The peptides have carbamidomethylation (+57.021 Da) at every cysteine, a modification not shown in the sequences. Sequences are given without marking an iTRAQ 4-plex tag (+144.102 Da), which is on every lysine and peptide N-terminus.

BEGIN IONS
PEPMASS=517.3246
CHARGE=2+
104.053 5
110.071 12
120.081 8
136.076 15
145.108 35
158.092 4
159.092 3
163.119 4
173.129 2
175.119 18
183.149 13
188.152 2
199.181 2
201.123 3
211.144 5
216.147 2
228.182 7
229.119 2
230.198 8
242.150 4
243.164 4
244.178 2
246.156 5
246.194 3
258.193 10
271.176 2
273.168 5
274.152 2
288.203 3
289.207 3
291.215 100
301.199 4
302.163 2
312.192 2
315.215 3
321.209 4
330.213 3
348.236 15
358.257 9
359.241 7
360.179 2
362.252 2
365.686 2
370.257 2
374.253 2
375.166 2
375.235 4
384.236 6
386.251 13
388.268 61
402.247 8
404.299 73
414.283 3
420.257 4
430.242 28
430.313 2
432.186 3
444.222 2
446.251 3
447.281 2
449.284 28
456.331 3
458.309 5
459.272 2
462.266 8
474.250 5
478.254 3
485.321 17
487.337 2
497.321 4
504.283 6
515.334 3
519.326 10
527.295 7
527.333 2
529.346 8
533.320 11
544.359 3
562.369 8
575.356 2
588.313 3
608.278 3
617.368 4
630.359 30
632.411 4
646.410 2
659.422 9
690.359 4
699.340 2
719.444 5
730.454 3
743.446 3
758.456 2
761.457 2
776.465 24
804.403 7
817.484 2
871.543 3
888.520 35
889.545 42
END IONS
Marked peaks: 291.215 -> y(1); 404.299 -> y(2); 519.326 -> y(3); 632.411 -> y(4); 719.444 -> y(5); 776.465 -> y(6); 258.193 -> b(1); 315.215 -> b(2); 402.247 -> b(3); 515.334 -> b(4); 630.359 -> b(5); 743.446 -> b(6); 758.456 -> y(6)-18; 384.236 -> b(3)-18; 497.321 -> b(4)-18; 230.198 -> a(1); 374.253 -> a(3); 487.337 -> a(4); 145.108 -> intact tag
Candidates, best first:
- LGSLDLK (90%)
Precursor error: -7.4 ppm
Matched intensity: 37%
Backbone bonds with an ion: 6 of 6
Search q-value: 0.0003
Organism: Mus musculus
Observed mass: 1032.635 Da
Order not shown by the fragments: none

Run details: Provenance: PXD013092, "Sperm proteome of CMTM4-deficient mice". Taxonomy: Mus musculus. The sample: material: sperm; itraq mix: Cmtm4 knockout and wild type. Proteins were proteolysed with trypsin. The data come from Q Exactive.